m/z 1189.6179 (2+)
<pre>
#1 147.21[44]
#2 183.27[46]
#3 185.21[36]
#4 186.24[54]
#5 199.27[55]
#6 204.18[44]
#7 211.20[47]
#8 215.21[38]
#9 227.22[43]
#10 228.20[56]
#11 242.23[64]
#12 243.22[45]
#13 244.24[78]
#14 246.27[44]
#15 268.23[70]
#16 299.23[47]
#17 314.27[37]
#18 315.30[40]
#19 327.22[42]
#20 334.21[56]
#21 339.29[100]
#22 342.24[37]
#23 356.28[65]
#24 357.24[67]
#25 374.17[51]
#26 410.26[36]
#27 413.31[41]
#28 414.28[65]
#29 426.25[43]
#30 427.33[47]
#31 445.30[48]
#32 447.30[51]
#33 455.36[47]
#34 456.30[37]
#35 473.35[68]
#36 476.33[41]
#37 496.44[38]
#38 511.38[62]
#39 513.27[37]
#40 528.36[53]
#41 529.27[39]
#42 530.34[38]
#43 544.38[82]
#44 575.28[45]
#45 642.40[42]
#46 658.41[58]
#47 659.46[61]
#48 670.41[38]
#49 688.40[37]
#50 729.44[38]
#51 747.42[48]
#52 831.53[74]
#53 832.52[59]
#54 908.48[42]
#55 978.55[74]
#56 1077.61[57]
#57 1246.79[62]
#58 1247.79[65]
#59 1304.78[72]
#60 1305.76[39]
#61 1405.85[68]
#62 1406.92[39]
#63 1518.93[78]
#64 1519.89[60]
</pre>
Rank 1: ATLQDM[Oxidation]AILTGGIVFGDDANLVK, 0.99
Mods: oxidation on M6; Chemical formula: C104H172N26O35S; Monoisotopic mass: 2377.2199 Da; Precursor mass error: +0.6 ppm; Bond coverage: 14 of 22; Organism: Apis mellifera; Measured neutral mass: 2377.221 Da
Peak identities: y1 147.21, y2 246.27, y4 473.35, y5 544.38, y6 659.46, y8 831.53, y9 978.55, y10 1077.61, y12 1247.79, y13 1304.78, y14 1405.85, y15 1518.93, b4 414.28, b7 747.42, y4-H2O 455.36, b3-H2O 268.23, b7-H2O 729.44, y13 isotope 1305.76, y14 isotope 1406.92, y15 isotope 1519.89

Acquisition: Species sampled: Apis mellifera. The sample: material: hemocytes; extract: cell-surface tryptic shaving peptides. Protease for the digest: trypsin. Instrument used: Orbitrap Exploris 240. Fragmentation used: HCD. Low-resolution MS/MS; allow 0.5 m/z on fragment masses.